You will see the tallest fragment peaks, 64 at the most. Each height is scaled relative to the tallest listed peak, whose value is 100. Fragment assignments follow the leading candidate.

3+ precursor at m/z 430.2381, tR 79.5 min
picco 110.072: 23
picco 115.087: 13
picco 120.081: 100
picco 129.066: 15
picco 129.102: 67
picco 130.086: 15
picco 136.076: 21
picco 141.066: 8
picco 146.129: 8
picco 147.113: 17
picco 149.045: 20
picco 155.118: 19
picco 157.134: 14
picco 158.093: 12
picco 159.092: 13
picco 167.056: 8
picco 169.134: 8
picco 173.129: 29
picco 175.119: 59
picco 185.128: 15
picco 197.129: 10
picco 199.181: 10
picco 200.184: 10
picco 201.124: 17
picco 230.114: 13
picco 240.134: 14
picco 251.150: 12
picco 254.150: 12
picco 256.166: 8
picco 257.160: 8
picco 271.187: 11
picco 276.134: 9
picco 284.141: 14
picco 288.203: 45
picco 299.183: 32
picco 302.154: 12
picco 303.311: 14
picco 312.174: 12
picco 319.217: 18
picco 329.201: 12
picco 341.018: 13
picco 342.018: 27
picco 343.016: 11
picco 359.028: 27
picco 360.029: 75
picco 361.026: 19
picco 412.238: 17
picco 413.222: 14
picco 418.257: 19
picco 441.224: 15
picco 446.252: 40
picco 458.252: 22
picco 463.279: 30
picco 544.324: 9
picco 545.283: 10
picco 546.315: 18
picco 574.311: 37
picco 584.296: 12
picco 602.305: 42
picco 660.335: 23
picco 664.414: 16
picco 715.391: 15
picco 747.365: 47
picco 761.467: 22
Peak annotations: imm. F 120.08, y_1-NH3 158.09, imm. W 159.09, y_1 175.12, a_3 271.19, b_3 299.18, y_7-H2O^2 413.22, a_4 418.26, y_3-NH3 441.22, b_4 446.25, y_3 458.25, y_4 545.28, a_5 546.32, b_5 574.31, y_5-H2O 584.30, y_5 602.31, y_6 715.39
Top candidate: RAAFQLGSPWR
Match probability: 0.99
Could also be: -
Mods: none; Cleavages seen: 7 of 10; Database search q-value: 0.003; Protein: Aldehyde dehydrogenase, mitochondrial (Aldh2, P47738); Observed mass: 1287.692 Da; Peptide ends: one end was not made by the enzyme; Order taken from the database: R1-A3, P9-W10

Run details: The sample was obtained from Mus musculus. Recorded for this sample: strain: C57BL/6J; material: isolated lung alveolar type 2 cells; genotype: Sftpc I73T knock-in (I73T/CreERT). Digestion was done with trypsin. Acquisition: HCD on Q Exactive HF.